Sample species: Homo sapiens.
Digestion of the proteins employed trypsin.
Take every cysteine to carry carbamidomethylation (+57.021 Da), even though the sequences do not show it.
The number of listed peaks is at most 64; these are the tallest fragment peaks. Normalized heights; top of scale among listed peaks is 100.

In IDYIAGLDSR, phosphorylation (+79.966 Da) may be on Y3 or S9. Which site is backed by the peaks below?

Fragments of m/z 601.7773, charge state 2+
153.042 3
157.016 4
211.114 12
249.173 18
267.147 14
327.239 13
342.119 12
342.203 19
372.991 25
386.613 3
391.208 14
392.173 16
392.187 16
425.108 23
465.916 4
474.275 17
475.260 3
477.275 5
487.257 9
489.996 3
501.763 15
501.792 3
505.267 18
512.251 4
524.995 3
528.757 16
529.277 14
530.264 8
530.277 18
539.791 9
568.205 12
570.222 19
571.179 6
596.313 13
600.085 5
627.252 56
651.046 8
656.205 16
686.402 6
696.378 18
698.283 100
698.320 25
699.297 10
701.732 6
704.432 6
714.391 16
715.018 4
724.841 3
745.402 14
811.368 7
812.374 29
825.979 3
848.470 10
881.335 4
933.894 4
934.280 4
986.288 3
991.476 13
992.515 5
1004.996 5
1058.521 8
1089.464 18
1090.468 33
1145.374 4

The position is S9, as in IDYIAGLDS(ph)R. The evidence from y4 at 570.222, y5 at 627.252 and y6 at 698.283 fits S9 and not Y3.

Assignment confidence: almost certain
Fragment assignments:
* 342.119 = y2
* 392.187 = b3
* 477.275 = a4
* 487.257 = b4-18
* 505.267 = b4
* 529.277 = y5-98
* 570.222 = y4
* 627.252 = y5
* 698.283 = y6
* 811.368 = y7
* 991.476 = y9-98
* 1089.464 = y9